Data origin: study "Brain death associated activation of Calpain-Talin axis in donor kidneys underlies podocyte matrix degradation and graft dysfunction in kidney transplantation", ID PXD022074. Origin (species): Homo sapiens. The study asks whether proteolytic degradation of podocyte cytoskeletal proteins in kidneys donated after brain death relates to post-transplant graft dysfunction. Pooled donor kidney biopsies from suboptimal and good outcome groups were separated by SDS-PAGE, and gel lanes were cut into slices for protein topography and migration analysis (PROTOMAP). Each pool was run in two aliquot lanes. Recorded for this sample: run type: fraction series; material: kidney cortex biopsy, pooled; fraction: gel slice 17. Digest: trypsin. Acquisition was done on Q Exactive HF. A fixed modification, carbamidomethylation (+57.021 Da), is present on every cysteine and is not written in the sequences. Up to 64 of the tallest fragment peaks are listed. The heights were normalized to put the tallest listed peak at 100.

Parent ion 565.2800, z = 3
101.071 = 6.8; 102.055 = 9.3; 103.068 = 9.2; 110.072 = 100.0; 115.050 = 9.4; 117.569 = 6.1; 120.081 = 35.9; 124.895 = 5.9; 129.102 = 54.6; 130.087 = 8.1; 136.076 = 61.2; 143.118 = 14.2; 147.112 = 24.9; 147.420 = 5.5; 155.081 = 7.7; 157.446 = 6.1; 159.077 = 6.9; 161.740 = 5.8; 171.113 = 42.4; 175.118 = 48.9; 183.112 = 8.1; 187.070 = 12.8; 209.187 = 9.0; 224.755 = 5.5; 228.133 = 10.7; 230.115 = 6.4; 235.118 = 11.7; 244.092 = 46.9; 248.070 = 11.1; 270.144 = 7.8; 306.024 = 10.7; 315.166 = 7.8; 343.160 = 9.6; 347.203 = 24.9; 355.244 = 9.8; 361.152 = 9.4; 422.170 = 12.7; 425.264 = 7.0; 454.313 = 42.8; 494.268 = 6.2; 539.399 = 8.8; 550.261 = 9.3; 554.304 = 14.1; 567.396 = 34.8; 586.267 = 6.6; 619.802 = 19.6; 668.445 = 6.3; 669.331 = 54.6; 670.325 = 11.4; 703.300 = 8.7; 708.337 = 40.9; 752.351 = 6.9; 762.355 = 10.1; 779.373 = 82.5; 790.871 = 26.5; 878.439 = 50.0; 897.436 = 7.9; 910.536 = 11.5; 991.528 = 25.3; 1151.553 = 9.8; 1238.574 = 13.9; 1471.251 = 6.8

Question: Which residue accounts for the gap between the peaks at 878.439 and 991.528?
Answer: Observed 113.089, residue mass 113.084, matched to leucine or isoleucine (L/I).

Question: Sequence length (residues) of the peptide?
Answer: The peptide has 16 residues.

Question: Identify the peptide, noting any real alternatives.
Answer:
  LGGEVSCLVAGTKCDK 99%

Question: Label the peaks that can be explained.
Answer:
m/z 102.055: imm. E
m/z 129.102: y1-H2O
m/z 130.087: y1-NH3
m/z 143.118: a2
m/z 147.112: y1
m/z 171.113: b2
m/z 228.133: b3
m/z 230.115: internal AGT
m/z 244.092: internal GGE
m/z 343.160: internal GGEV
m/z 361.152: internal SCL
m/z 422.170: y3
m/z 550.261: y4
m/z 619.802: y11++
m/z 669.331: y12++
m/z 703.300: b7
m/z 708.337: y6
m/z 762.355: y14++
m/z 779.373: y7
m/z 790.871: y15++
m/z 878.439: y8
m/z 897.436: b9-H2O
m/z 991.528: y9
m/z 1151.553: y10
m/z 1238.574: y11
Likely interfering peptide: RVVVITQNIDELHR [z=3] - y1 175.118, b3 355.244, y3 425.264, b4 454.313, y4 554.304, b5 567.396, b6 668.445